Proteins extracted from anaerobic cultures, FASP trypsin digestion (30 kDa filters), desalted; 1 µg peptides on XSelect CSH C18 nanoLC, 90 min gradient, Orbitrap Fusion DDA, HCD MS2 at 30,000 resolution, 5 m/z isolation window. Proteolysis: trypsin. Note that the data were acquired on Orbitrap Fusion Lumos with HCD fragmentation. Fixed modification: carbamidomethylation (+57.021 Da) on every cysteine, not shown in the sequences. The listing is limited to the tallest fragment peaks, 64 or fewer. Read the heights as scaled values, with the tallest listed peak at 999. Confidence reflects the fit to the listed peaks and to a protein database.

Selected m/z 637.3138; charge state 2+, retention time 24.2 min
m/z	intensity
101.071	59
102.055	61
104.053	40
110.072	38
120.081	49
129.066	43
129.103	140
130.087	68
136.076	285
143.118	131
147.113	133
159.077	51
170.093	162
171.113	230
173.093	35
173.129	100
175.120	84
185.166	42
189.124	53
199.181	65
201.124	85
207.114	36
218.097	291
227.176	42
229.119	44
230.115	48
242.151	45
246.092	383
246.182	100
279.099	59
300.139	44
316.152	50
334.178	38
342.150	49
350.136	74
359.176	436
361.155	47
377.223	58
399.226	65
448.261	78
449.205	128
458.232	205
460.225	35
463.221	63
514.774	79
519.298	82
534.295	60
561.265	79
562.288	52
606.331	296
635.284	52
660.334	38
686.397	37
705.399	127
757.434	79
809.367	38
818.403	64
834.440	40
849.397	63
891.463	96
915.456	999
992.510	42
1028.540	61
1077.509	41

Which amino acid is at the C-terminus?
Arginine (R).

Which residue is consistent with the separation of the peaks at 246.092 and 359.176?
A difference of 113.084 is observed; it matches leucine or isoleucine (L/I), residue mass 113.084.

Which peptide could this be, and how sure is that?
NMLPGTVSSPDR [confident, 99%]

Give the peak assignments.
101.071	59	?
102.055	61	?
104.053	40	imm. M
110.072	38	?
120.081	49	?
129.066	43	?
129.103	140	?
130.087	68	?
136.076	285	?
143.118	131	?
147.113	133	?
159.077	51	internal GT
170.093	162	?
171.113	230	?
173.093	35	?
173.129	100	internal TV-CO
175.120	84	y1
185.166	42	?
189.124	53	?
199.181	65	?
201.124	85	internal TV
207.114	36	?
218.097	291	a2
227.176	42	?
229.119	44	?
230.115	48	?
242.151	45	?
246.092	383	b2
246.182	100	?
279.099	59	?
300.139	44	?
316.152	50	?
334.178	38	?
342.150	49	b3-NH3
350.136	74	?
359.176	436	b3
361.155	47	?
377.223	58	?
399.226	65	?
448.261	78	?
449.205	128	?
458.232	205	y9 2+
460.225	35	?
463.221	63	?
514.774	79	y10 2+
519.298	82	?
534.295	60	?
561.265	79	y5
562.288	52	?
606.331	296	?
635.284	52	?
660.334	38	y6
686.397	37	?
705.399	127	?
757.434	79	?
809.367	38	?
818.403	64	y8
834.440	40	?
849.397	63	?
891.463	96	?
915.456	999	y9
992.510	42	?
1028.540	61	y10
1077.509	41	?

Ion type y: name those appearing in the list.
y1, y5, y6, y8, y9 and y10.

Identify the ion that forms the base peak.
The signal at m/z 915.456 corresponds to y9, namely the last 9 residues (PGTVSSPDR), charge 1+.